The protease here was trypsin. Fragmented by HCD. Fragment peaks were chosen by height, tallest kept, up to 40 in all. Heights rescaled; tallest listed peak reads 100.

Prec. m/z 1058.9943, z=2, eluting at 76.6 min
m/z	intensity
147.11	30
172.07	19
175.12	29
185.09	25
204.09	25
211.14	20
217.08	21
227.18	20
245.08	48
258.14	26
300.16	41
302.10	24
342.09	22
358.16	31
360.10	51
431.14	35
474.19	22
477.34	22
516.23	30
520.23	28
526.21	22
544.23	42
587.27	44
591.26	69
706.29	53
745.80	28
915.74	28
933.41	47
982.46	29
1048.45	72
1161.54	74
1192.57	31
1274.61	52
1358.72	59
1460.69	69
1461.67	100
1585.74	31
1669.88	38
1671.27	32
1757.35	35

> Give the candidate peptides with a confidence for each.
1. IADDELGELLDNIDADEEK (prob. 99%)

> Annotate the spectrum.
147.11 y1; 520.23 y4; 591.26 y5; 706.29 y6; 933.41 y8; 1048.45 y9; 1161.54 y10; 1274.61 y11; 1460.69 y13; 300.16 b3; 544.23 b5; 258.14 y2-H2O; 526.21 b5-H2O; 217.08 int. DE-CO; 227.18 int. LL; 245.08 int. DE; 302.10 int. ADD; 358.16 int. DEL; 360.10 int. DDE; 431.14 int. ADDE

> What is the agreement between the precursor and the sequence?
By calculation the m/z is 1058.9921, which means an error of +2.1 ppm.